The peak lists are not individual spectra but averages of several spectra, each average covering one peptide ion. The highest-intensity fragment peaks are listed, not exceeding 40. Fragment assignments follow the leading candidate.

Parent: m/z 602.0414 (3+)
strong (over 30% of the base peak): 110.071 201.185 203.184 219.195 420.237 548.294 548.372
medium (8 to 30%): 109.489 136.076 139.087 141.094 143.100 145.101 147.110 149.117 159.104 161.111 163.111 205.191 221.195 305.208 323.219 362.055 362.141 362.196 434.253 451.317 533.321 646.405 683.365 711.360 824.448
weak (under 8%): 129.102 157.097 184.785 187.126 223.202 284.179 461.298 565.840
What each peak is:
  420.24 b(1)
  548.37 y(2)
  548.29 b(2)
  711.36 b(3)
  451.32 y(1)
  136.08 Imm-Y
  305.21 whole tag
  683.37 a(3)
  824.45 b(4)
Leading candidate: (itraq8)-DQYLK(itraq8)PK(itraq8), probability 0.99
Theoretical neutral mass: 1803.1022 Da; Intensity explained: 28%; Backbone bonds with an ion: 6 of 6; Protein: Ferredoxin-dependent glutamate synthase 1, chloroplastic/mitochondrial (GLU1, Q9ZNZ7); Location: 666-672; Species: Arabidopsis thaliana; Order not shown by the fragments: none

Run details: The sample was sourced from Arabidopsis thaliana. The peptide ions were fragmented by HCD.